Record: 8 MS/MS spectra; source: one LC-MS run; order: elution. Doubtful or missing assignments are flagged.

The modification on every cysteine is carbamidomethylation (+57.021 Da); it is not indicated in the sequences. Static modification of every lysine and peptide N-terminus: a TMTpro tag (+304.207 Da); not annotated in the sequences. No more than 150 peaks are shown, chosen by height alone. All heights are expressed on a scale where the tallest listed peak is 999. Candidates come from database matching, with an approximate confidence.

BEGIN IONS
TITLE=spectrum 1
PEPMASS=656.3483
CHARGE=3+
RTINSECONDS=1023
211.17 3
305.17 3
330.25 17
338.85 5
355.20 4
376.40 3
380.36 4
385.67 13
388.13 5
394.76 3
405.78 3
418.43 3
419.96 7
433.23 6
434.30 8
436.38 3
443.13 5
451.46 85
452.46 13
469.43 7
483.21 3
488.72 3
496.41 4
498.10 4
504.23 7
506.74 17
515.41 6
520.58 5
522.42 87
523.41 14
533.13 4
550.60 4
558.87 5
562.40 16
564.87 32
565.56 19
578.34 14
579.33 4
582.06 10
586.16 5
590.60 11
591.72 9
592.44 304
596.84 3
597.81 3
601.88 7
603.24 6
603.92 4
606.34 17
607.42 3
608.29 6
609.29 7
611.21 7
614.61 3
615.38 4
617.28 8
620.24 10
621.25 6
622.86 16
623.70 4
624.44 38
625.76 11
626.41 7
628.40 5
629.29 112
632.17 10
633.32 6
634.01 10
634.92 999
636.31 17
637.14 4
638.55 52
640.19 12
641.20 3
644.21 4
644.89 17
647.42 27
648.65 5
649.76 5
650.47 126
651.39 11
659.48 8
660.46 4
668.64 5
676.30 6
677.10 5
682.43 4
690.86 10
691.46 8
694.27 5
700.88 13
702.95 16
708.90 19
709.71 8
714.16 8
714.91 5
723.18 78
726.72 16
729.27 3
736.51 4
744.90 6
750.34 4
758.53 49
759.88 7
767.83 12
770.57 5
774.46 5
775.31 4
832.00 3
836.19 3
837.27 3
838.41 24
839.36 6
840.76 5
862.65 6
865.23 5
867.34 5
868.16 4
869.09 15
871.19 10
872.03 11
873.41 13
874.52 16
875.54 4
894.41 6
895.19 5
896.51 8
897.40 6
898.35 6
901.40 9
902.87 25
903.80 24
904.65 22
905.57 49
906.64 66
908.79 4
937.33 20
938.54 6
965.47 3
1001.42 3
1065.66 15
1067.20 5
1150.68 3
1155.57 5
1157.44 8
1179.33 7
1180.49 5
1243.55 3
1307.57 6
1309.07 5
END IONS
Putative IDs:
* QEM[Oxidation]EVQNQHAK as its M+1 isotope, almost certain
Fragment ions:
451.46,y1+ or y5++
522.42,y2+
523.41,y2+ 13C
564.87,y7++
629.29,y8++
650.47,parent-H2O+++
723.18,b9++
838.41,b4+
839.36,b4+ 13C

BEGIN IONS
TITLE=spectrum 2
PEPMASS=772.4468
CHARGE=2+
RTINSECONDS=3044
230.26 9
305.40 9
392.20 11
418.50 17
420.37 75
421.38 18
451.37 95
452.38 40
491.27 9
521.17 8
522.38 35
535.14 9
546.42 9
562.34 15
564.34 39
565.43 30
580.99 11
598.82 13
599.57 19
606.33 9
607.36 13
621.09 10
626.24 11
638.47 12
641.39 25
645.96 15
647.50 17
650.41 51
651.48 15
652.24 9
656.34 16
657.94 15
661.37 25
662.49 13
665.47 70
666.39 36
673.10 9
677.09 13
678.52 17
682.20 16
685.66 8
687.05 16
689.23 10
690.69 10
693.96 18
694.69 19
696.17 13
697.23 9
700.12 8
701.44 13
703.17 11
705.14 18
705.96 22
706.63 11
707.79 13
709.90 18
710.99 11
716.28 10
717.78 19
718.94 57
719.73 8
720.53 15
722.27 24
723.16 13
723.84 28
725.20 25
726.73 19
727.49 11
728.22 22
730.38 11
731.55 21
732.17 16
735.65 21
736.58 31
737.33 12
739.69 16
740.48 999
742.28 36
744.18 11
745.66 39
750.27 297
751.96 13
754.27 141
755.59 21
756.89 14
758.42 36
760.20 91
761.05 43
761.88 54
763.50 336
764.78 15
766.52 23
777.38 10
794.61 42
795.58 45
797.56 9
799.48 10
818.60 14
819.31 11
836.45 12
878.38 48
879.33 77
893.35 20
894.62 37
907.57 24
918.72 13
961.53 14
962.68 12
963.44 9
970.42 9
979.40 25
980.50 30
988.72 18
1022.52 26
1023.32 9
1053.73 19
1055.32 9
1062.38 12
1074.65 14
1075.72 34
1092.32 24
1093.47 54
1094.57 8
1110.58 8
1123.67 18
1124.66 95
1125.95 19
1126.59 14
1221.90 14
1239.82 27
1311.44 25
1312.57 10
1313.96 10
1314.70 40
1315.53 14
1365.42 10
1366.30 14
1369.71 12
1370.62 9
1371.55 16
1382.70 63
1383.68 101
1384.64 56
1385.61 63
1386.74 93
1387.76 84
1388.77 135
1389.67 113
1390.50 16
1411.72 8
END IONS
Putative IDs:
* DTEVETLK as its M+1 isotope, highly likely
Fragment ions:
420.37,b1+
421.38,b1+ 13C
451.37,y1+
452.38,y1+ 13C
564.34,y2+
650.41,b3+
651.48,b3+ 13C
665.47,y3+
666.39,y3+ 13C
731.55,b4-H2O+
794.61,y4+
878.38,b5+
979.40,b6+

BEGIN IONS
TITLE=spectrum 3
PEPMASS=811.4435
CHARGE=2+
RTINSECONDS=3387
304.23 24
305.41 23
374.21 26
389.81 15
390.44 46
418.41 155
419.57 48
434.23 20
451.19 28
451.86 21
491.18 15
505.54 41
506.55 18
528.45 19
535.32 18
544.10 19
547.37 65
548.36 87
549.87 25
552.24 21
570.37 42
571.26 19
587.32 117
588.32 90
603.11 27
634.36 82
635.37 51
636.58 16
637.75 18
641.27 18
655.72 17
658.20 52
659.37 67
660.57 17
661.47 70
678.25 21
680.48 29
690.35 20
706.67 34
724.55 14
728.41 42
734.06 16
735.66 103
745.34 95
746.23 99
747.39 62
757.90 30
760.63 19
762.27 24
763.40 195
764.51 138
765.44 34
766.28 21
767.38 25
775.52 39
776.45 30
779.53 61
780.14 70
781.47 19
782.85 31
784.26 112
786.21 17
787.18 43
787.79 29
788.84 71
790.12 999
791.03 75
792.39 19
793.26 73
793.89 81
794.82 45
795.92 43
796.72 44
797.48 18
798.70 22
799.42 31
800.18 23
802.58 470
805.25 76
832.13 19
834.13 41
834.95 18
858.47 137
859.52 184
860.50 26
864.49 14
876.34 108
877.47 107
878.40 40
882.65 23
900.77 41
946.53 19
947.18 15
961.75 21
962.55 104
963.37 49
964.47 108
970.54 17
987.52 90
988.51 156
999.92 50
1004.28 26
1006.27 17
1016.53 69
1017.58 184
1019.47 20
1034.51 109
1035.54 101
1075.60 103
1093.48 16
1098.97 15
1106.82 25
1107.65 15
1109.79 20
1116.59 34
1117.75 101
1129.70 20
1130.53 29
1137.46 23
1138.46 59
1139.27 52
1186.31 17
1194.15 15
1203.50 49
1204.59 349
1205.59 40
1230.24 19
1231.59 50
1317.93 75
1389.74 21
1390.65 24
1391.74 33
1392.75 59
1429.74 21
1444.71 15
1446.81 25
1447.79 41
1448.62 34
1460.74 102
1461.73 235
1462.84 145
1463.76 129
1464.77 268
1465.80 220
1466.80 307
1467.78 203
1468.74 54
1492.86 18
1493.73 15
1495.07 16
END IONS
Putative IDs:
* LSEEISAPVSER as its M+1 isotope, almost certain
Fragment ions:
304.23,y2+
374.21,y3-NH3+
418.41,b1+
419.57,b1+ 13C
570.37,y5-NH3+
571.26,y5-NH3+ 13C
587.32,y5+
634.36,b3+
728.41,y7-NH3+
745.34,y7+
763.40,b4+
858.47,y8+ or b5-H2O+
859.52,b5-NH3+
860.50,b5-NH3+ 13C
987.52,y9+
1016.53,b7-H2O+
1034.51,b7+
1116.59,y10+
1203.50,y11+
1446.81,b11+

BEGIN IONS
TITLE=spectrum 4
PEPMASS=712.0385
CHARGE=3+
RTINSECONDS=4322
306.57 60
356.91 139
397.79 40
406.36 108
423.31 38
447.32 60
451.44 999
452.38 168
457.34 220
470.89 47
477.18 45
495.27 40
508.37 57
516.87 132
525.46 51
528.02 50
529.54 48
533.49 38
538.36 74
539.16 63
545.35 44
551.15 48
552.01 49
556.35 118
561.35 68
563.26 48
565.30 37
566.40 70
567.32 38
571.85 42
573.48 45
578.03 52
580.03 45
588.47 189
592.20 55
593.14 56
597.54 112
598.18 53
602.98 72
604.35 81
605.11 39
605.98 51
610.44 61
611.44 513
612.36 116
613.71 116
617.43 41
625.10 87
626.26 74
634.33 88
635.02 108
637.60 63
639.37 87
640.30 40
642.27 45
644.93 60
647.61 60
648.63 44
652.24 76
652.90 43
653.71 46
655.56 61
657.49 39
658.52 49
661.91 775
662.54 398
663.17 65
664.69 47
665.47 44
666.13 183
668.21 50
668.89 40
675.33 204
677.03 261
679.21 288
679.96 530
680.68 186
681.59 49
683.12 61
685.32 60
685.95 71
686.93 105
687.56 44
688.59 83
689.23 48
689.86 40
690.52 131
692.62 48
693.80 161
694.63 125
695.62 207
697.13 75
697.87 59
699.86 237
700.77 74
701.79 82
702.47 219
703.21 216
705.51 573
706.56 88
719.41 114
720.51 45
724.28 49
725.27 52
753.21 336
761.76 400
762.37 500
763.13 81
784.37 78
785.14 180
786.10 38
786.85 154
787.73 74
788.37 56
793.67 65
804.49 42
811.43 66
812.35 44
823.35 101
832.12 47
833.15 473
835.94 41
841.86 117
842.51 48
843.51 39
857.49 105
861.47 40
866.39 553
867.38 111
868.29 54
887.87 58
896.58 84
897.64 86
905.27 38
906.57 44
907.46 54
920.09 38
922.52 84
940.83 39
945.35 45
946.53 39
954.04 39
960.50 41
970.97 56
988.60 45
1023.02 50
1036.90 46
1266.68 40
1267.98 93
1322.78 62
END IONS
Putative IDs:
* VEGEFPTEEVTCK as its M+1 isotope, almost certain
Fragment ions:
356.91,y3++
406.36,y4++
451.44,y1+
452.38,y1+ 13C
533.49,b2+
588.47,b8-H2O++
597.54,b8++
611.44,y2+
612.36,y2+ 13C
634.33,y8++
661.91,b9++
702.47,b10-H2O++ or b4-NH3+
719.41,b4+
720.51,b4+ 13C
753.21,b11-H2O++
762.37,b11++
833.15,b12-H2O++
841.86,b12++
866.39,b5+
867.38,b5+ 13C
922.52,y5-H2O+
1322.78,b9+

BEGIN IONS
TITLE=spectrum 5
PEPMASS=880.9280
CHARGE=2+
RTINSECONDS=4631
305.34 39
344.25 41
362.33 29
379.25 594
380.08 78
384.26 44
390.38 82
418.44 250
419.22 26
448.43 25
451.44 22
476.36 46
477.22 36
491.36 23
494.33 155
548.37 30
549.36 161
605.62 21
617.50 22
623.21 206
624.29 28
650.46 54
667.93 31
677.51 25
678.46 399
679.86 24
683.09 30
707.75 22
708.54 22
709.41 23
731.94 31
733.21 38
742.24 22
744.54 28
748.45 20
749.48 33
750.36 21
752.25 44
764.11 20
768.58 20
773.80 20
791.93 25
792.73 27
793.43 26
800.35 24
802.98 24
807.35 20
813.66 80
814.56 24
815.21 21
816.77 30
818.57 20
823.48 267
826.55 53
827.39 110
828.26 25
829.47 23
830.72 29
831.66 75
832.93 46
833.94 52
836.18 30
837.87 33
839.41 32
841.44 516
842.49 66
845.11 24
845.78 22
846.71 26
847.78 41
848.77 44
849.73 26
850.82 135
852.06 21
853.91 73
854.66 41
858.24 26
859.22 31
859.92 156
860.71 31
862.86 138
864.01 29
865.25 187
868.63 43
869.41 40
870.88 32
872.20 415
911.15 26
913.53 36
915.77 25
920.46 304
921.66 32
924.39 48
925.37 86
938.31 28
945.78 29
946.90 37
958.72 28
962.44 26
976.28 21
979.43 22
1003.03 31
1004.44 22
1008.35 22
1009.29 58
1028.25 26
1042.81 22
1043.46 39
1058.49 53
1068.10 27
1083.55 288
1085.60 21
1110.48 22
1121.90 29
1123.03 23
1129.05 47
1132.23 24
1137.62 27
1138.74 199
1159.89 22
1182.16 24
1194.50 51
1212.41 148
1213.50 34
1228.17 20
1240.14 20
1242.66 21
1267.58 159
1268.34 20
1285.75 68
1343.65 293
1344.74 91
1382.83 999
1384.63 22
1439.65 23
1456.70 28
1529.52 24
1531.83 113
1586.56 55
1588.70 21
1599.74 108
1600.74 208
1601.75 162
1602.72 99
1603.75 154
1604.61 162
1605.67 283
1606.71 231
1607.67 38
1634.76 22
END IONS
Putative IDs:
* LMEYPAEEN[Deamidated]GFR, almost certain
Fragment ions:
379.25,y3+
380.08,y3+ 13C
390.38,a1+
418.44,b1+
494.33,y4+
549.36,b2+
623.21,y5+
624.29,y5+ 13C
650.46,a3+
678.46,b3+
813.66,a4+
823.48,y7+ or b4-H2O+
841.44,b4+
842.49,b4+ 13C
872.20,parent-H2O++
920.46,y8+
1083.55,y9+
1138.74,b7+
1267.58,b8+
1343.65,y11+
1344.74,y11+ 13C
1382.83,b9+
1439.65,b10+

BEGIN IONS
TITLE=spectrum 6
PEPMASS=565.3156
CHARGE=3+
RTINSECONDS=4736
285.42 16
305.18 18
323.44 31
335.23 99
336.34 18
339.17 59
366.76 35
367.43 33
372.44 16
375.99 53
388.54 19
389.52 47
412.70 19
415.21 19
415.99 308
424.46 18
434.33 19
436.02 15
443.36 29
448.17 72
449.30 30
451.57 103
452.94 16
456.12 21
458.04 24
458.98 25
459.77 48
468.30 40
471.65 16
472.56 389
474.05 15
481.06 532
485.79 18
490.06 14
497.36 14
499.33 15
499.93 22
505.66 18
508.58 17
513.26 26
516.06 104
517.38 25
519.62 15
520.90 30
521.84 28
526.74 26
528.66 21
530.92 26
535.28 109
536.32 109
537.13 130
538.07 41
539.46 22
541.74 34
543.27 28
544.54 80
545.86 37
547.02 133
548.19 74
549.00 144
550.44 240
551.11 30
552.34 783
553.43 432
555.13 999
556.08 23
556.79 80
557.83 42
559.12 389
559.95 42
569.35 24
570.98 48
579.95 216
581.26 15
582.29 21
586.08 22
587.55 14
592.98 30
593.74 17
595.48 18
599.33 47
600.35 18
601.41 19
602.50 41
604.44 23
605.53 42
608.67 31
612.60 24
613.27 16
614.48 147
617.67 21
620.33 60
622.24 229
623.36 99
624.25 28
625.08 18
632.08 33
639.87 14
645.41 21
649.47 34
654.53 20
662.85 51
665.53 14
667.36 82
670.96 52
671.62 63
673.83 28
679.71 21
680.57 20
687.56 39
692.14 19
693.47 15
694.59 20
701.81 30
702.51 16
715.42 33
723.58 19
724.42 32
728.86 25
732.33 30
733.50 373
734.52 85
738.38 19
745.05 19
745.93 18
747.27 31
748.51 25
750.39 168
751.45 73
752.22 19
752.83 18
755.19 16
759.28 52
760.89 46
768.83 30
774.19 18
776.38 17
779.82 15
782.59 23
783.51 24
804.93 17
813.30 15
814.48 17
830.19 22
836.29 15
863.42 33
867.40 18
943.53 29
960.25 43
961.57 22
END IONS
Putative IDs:
* SIDLPIQSSLCR as its M+1 isotope, almost certain
Fragment ions:
335.23,y2+
448.17,y3+
449.30,y3+ 13C
472.56,b6++
481.06,y8++
535.28,y4+
559.12,parent-H2O+++
579.95,b8++
614.48,b9-H2O++
620.33,b3+
622.24,y5+
733.50,b4+
734.52,b4+ 13C
750.39,y6+
751.45,y6+ 13C
863.42,y7+

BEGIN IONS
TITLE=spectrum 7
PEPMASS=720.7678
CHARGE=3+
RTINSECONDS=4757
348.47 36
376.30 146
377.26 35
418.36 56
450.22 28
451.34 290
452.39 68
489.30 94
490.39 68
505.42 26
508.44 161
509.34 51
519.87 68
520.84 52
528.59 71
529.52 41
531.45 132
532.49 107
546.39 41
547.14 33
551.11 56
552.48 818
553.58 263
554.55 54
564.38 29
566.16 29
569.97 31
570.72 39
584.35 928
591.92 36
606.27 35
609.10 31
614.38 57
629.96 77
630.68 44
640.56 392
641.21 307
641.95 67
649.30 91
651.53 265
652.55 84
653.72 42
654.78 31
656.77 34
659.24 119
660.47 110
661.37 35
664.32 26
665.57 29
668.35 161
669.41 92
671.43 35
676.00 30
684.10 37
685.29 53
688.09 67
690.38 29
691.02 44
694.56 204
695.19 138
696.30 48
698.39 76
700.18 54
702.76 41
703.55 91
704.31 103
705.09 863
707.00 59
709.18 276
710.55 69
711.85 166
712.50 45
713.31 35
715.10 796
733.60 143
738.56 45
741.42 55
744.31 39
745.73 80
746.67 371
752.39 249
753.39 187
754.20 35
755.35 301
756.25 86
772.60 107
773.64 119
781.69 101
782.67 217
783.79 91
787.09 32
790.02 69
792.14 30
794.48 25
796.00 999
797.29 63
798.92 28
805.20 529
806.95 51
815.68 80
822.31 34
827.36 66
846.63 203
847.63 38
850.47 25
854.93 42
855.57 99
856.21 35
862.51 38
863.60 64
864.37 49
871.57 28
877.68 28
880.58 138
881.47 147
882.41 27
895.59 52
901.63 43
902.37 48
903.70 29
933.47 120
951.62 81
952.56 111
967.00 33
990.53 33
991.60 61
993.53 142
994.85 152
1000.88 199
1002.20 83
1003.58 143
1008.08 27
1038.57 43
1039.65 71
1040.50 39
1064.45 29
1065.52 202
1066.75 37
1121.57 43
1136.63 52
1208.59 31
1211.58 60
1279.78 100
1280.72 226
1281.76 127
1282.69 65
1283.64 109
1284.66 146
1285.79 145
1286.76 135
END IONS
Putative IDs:
* LIPLCHQLQTVTK as its M+1 isotope, about even
* LIPLCHQ[Deamidated]LQTVTK, less likely
Fragment ions for the leading candidate:
418.36,b1+
451.34,y1+
452.39,y1+ 13C
531.45,b2+
552.48,y2+
553.58,y2+ 13C
640.56,b8++
651.53,y3+
652.55,y3+ 13C
704.31,b9++
752.39,y4+
755.35,b10++
880.58,y5+
901.63,b5+
993.53,y6+
1038.57,b6+
1279.78,b8+

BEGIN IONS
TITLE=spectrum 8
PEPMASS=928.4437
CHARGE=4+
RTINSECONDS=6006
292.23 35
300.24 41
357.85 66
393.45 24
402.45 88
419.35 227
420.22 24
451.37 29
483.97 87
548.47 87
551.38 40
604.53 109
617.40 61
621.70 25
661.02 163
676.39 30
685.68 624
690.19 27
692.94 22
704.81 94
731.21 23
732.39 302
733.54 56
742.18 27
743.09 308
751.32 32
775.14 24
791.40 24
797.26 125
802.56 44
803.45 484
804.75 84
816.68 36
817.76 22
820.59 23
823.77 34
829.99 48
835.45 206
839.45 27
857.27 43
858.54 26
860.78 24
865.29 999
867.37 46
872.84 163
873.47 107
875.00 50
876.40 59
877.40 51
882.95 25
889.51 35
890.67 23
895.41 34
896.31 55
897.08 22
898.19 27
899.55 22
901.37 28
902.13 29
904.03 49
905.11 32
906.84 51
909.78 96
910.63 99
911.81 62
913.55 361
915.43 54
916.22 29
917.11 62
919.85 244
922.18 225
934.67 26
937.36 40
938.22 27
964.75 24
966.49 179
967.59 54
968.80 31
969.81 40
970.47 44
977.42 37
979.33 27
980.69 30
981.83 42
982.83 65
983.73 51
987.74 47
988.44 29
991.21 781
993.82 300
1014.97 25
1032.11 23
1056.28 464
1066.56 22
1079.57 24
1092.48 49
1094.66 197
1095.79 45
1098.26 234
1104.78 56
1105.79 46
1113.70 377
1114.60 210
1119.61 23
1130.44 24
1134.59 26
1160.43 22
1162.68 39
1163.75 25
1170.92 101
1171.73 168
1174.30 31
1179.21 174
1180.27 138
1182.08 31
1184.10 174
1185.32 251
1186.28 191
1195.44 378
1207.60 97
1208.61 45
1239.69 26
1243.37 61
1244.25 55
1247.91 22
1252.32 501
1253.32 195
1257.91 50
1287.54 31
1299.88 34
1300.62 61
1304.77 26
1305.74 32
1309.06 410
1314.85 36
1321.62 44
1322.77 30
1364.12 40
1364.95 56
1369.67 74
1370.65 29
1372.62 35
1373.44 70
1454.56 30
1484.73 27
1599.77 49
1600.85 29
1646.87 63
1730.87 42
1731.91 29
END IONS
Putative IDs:
* NPTDAYQLNYDMHNPFDICAASYRPIYR as its M+1 isotope, almost certain
Fragment ions:
402.45,b5++
419.35,b1+
420.22,b1+ 13C
451.37,y3+
483.97,b6++
548.47,y4+
604.53,b8++
617.40,b3+
661.02,y16+++
685.68,y11++
732.39,b4+
733.54,b4+ 13C
797.26,y19+++
803.45,b5+
835.45,y20+++
865.29,y14++
872.84,y21+++
922.18,y15++
966.49,b6+
967.59,b6+ 13C
993.82,y24+++
1056.28,y17++
1079.57,y9-NH3+
1094.66,b7+
1095.79,b7+ 13C
1098.26,y27+++
1113.70,y18++ or b16++
1170.92,b17++
1179.21,b27+++
1195.44,y19++
1207.60,b8+
1208.61,b8+ 13C
1252.32,y20++
1309.06,y21++
1321.62,b9+
1322.77,b9+ 13C
1372.62,y22++
1599.77,b11+
1600.85,b11+ 13C
1730.87,b12+
1731.91,b12+ 13C

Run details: Species: Homo sapiens. The study maps ERK-dependent protein and phosphosite changes in KRAS mutant pancreatic cancer cell lines treated with the selective ERK1/2 inhibitor SCH772984 or DMSO for 1 and 24 h. Each cell line forms one TMTpro 16-plex set (quadruplicates per condition and time), fractionated by high-pH reversed phase and analysed for global proteome and Fe-NTA/TiO2-enriched phosphoproteome. Sample conditions: material: cultured cells; health: pancreatic ductal adenocarcinoma (KRAS mutant); extract: total peptides (global proteome); multiplexed conditions: SCH772984 1 uM vs vehicle (DMSO), 1 h and 24 h; fraction: 8. Digestion was done with trypsin. Tandem mass spectra were obtained on Orbitrap Fusion Lumos by means of CID fragmentation. Fragment m/z values are accurate only to about 0.5.